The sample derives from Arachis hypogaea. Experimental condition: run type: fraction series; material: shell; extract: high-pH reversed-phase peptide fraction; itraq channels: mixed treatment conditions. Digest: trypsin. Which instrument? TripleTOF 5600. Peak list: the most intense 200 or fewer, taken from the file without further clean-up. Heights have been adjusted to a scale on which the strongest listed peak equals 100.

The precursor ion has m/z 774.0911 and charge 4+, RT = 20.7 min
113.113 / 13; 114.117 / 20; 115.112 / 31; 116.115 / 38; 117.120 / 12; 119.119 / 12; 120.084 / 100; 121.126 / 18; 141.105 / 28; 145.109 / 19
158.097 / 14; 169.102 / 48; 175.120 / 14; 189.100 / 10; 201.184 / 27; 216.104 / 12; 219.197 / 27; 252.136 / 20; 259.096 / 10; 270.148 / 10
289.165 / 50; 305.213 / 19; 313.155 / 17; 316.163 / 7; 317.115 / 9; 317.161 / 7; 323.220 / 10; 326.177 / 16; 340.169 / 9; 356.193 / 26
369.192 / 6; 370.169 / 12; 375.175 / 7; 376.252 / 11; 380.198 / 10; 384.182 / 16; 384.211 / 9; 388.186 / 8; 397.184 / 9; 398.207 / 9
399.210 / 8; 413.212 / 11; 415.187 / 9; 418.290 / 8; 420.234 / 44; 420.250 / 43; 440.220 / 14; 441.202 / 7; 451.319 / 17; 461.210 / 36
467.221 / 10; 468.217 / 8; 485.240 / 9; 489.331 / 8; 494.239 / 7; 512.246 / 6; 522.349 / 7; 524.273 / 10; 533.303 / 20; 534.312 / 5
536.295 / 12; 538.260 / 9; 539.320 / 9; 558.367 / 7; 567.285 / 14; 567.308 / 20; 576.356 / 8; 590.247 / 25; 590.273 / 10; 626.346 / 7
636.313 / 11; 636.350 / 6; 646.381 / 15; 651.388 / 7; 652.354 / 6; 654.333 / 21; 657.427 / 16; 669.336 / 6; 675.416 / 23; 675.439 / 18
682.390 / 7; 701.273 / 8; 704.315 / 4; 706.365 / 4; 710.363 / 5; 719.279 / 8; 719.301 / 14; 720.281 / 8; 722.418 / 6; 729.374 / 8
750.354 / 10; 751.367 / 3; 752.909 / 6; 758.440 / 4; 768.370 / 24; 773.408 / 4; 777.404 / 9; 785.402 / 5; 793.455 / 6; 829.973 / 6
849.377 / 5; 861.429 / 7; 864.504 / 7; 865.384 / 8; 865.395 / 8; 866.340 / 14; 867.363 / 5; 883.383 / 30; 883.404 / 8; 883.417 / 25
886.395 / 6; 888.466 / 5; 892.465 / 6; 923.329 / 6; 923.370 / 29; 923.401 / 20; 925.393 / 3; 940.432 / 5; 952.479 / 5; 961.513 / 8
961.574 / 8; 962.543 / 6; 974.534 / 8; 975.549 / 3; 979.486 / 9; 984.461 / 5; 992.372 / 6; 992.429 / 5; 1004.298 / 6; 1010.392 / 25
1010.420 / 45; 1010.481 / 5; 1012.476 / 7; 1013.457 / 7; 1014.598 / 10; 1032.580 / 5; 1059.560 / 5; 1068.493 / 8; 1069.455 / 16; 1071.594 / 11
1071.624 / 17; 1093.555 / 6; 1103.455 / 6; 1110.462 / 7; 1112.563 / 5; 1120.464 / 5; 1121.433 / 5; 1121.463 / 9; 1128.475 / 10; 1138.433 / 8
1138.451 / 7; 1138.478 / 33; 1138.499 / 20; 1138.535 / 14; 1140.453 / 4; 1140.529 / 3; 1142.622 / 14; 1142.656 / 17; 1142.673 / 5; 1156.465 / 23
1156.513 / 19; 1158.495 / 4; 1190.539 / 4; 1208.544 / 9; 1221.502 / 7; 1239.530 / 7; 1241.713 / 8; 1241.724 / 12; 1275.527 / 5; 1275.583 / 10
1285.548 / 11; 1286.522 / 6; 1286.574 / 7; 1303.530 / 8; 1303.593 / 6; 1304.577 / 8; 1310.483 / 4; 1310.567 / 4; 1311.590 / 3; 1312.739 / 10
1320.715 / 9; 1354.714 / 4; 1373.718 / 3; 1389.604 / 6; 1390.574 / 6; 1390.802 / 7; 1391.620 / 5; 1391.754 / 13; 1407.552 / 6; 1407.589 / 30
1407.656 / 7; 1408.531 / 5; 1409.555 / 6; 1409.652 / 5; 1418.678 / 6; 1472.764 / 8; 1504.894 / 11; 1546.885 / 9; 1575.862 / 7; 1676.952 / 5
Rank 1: (+304.21)-DFSNDEGSFPASGAPATQSGFEEGDGGR
Confidence: confident, 99%
Mods: an iTRAQ 8-plex tag on the N-terminus | Molecular formula: C123[13C]7H189N36[15N]O51 | Calculated mass: 3092.3538 Da | Precursor error: -6.0 ppm | Backbone bonds with an ion: 19 of 27 | Precursor neutral mass: 3092.335 Da | Stretches of unproven order: E6-G7, P10-A14, G20-F21, G24-D25
Assignments:
mz,ion
289.165,y3
1010.420,y10
420.234,b1
116.115,reporter ion
461.210,y5
1138.478,y11
115.112,reporter ion
1407.589,y14
923.370,y9
590.247,y6
768.370,b4
654.333,b3
114.117,reporter ion
1138.499,b8-H2O
567.308,b2
305.213,tag ion
1156.513,b8
1069.455,b7
719.301,y7
175.120,y1
113.113,reporter ion
119.119,reporter ion
117.120,reporter ion
1285.548,b9-H2O
1275.583,a9
1121.463,y11-NH3
539.320,a2
865.395,b5-H2O
883.404,b5
701.273,y7-H2O
316.163,int. FPA
626.346,a3
1221.502,y12-H2O
1239.530,y12
1390.574,y14-NH3
1286.522,b9-NH3
1389.604,y14-H2O
1303.593,b9
1120.464,y11-H2O
704.315,y14²⁺
1310.567,y13
751.367,b4-NH3